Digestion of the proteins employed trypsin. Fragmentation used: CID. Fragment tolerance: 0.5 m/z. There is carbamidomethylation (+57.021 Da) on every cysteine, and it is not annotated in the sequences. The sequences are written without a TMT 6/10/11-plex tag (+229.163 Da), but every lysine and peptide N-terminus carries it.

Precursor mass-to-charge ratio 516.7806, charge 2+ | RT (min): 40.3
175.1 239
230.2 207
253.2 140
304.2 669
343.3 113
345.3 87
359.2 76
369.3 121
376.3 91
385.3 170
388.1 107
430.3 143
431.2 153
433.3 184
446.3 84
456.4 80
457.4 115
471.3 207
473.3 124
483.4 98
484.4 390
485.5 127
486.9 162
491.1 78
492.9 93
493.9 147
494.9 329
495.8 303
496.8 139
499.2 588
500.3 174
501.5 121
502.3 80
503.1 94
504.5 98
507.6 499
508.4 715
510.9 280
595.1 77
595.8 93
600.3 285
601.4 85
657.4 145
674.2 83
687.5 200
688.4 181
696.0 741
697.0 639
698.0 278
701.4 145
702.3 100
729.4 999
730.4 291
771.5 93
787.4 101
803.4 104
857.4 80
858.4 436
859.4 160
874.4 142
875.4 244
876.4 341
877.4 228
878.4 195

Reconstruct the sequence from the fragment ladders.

Precursor m/z 516.7806, charge 2+, neutral mass 1031.547 Da.

y-ion series, C-terminus onward, starting at 19.018 (water plus a proton):
y1 175.1: +156.1 = R
y2 304.2: +129.1 = E
y3 433.3: +129.1 = E
y 674.2: +240.9 = a gap that may be L/I + Q (this step gives no order)
From the end of the y ladder to the whole peptide (MH+): 358.4 = E with the terminal +229.16

b series, read from the N-terminus, starting from a proton (1.007):
b1 359.2: +358.2 = E with the terminal +229.16
b2 430.3: +71.1 = A
b4 600.3: +170.0 = a gap that may be A + V, or G + L/I (this step gives no order)
b5 729.4: +129.1 = E
b6 858.4: +129.0 = E
Beyond the last b ion, up to the whole peptide (MH+, less water): 156.1 = R

What the steps support is EA{170.0}EER; they leave the rest open.

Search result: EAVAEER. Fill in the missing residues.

The gap of 170.0 is VA, calculated 170.106.
The whole peptide comes to 1031.545 Da, against 1031.547 measured.

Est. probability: 90%
Close rivals: TPTAEER - 10%
Assignments, assuming the first:
* 175.1 = y1
* 304.2 = y2
* 433.3 = y3
* 674.2 = y6
* 359.2 = b1
* 430.3 = b2
* 600.3 = b4
* 729.4 = b5
* 858.4 = b6
* 507.6 = p-H2O 2+
* 601.4 = b4 M+1
* 730.4 = b5 M+1
* 859.4 = b6 M+1